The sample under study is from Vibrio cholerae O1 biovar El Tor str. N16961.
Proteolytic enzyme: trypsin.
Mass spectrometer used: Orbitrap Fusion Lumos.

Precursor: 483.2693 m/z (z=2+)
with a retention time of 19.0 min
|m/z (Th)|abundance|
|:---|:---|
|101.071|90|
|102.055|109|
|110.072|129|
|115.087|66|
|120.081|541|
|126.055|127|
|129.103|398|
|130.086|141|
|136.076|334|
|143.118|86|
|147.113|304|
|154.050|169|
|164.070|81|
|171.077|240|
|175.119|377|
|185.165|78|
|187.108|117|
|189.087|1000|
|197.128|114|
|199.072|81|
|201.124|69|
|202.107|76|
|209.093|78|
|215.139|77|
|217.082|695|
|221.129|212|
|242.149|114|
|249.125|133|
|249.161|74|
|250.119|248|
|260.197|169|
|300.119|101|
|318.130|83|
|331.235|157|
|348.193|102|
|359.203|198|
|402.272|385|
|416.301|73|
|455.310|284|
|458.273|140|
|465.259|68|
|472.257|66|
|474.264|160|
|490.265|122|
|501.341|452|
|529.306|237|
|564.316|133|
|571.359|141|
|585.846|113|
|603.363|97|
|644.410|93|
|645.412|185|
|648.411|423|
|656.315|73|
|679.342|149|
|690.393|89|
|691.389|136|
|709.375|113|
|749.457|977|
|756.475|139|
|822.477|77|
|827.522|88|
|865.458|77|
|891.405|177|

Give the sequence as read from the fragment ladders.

The 2+ precursor ion, m/z 483.2693, has neutral mass 964.524 Da.

From a start of water plus a proton (19.018), the y ions read from the C-terminal end:
y1 147.113: +128.095 = K
y2 260.197: +113.084 = L/I
y3 331.235: +71.038 = A
y4 402.272: +71.037 = A
y5 501.341: +99.069 = V
y6 648.411: +147.070 = F
y7 749.457: +101.046 = T
How far from the last y ion to MH+? 216.07 = possibly D + T, or E + S (order not shown)

From a start of one proton (1.007), the b ions read from the N-terminal end:
b2 217.082: +216.075 = possibly D + T, or E + S (order not shown)
b3 318.130: +101.048 = T

These steps get as far as <gap 216.075>TFVAALK, leaving the gaps open. Any L could be I.

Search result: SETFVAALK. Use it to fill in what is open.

SE accounts for the 216.075 gap (calc. 216.075).
Its calculated mass is 964.523 Da, and the precursor gives 964.524.

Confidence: 99%
Labelled peaks:
147.113  y1 +K
260.197  y2 +L
331.235  y3 +A
402.272  y4 +A
501.341  y5 +V
648.411  y6 +F
749.457  y7 +T
217.082  b2 +SE
318.130  b3 +T
129.103  y1-H2O
130.086  y1-NH3
199.072  b2-H2O
300.119  b3-H2O
189.087  a2
474.264  parent-H2O^2+
221.129  internal TF-CO
242.149  internal VAA
249.125  internal TF
348.193  internal TFV
102.055  E immonium
120.081  F immonium